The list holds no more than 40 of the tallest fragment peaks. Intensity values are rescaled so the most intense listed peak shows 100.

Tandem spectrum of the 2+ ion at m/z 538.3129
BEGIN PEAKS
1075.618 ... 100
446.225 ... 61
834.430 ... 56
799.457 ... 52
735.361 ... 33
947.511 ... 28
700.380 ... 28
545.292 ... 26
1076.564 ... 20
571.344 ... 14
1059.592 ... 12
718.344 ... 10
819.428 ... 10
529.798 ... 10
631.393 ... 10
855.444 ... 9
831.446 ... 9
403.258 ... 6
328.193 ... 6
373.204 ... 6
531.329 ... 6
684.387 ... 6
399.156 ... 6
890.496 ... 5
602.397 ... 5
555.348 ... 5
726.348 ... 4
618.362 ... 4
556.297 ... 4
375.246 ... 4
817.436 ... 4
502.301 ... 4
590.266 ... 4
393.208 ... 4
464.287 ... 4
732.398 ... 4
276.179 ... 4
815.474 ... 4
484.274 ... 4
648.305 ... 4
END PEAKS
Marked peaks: [(446.225, "y(4)"), (545.292, "y(5)"), (735.361, "y(6)"), (834.430, "y(7)"), (947.511, "y(8)"), (531.329, "b(4)"), (718.344, "y(6)-NH3"), (529.798, "precursor-NH3++"), (502.301, "LVW(+3.99)V internal")]
Interpretation: KLVW(+3.99)VPSDK
Confidence: 90%
Mods: oxidation to kynurenine on W4
Molecular formula: C50H82N12O14
Error: +3.6 ppm
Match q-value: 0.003
Protein: Myosin-9 (MYH9, P35579)
Species: Homo sapiens
Order not fixed by the main ion series: P6-K9

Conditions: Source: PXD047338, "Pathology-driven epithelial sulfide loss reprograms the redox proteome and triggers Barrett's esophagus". Biological source: Homo sapiens. Recorded for this sample: material: esophageal biopsy. Peptides were generated by digestion with trypsin. The mass spectrometer was timsTOF Pro 2.